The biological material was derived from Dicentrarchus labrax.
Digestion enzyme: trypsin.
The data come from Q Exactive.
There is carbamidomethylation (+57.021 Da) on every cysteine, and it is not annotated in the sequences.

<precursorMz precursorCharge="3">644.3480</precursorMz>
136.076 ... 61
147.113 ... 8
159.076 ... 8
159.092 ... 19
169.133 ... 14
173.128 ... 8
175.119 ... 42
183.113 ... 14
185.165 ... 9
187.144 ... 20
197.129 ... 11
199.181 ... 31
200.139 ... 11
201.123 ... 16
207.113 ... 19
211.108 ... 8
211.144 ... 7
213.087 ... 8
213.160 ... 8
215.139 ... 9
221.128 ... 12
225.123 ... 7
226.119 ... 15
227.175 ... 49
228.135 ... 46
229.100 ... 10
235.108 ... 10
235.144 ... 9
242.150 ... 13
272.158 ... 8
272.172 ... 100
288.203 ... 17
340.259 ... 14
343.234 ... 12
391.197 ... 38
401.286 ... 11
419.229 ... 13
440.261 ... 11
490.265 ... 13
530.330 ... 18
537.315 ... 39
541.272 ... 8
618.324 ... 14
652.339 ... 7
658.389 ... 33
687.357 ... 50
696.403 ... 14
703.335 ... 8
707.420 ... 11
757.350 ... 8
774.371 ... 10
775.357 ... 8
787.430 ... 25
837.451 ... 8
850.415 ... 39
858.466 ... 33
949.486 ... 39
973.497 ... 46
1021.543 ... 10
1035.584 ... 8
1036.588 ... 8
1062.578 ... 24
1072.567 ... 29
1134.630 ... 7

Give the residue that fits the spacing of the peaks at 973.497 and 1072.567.
The peaks are 99.070 apart, matching valine (V) with residue mass 99.068.

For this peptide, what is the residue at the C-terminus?
It is arginine (R).

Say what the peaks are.
y1 at 175.119, y2 at 288.203, y3 at 401.286, y4 at 530.330, y5 at 658.389, y6 at 787.430, y7 at 858.466, y8 at 973.497, y9 at 1072.567, b2 at 228.135, b3 at 391.197, b4 at 490.265, b5 at 618.324, b2-NH3 at 211.108, a2 at 200.139, imm Y at 136.076

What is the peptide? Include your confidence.
  INYVQLQVDAEQELIR 99%

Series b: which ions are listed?
b2, b3, b4 and b5.

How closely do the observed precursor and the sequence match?
Error in ppm: +3.2 (calculated m/z 644.3459).